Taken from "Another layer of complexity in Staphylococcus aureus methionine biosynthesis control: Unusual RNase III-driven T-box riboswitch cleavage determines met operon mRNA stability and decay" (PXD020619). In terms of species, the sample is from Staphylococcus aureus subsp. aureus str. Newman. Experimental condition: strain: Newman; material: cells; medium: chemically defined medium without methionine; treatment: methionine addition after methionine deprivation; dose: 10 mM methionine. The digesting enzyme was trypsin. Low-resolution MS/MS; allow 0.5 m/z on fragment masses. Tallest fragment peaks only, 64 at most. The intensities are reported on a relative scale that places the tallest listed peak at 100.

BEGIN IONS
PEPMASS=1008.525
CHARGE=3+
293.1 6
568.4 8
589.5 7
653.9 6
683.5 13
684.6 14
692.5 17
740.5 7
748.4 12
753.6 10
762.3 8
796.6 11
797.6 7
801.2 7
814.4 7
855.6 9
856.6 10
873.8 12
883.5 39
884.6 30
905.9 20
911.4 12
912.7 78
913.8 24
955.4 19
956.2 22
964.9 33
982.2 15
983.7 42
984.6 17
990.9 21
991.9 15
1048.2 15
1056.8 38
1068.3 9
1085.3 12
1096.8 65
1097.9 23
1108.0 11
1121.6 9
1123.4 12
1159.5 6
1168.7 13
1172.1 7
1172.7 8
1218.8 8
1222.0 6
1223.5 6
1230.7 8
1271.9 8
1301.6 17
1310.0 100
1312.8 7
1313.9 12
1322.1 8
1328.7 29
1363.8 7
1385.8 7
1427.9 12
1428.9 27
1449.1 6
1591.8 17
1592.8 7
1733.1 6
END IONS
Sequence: EYIPSVEAGLK[+8.0142]DAM[+15.9949]ENGVLAGYPLIDVK[+8.0142]
Probability correct: 85%
Next best: anything else - 15%
PTMs: a heavy SILAC label on K11, oxidation on M14 and a heavy SILAC label on K28
Elemental formula: C123[13C]12H215N27[15N]4O44S
Share of listed intensity explained: 52%
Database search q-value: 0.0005
Taxon: Staphylococcus aureus
Stretches of unproven order: E1-Y2, P4-A8, G9-M14, E15-V18, P23-L24, V27-K28
Ion assignments: {"y6": 692.5, "y7": 855.6, "y8": 912.7, "y9": 983.7, "y10": 1096.8, "y14++": 748.4, "y20++": 1068.3, "y25++": 1310.0, "y25+++": 873.8, "y26+++": 911.4, "b2": 293.1, "b18++": 964.9, "b20++": 1056.8, "b21++": 1085.3, "b24++": 1271.9, "b25++": 1328.7, "b26++": 1385.8, "b13-H2O": 1363.8, "y8 isotope": 913.8, "y9 isotope": 984.6, "y10 isotope": 1097.9}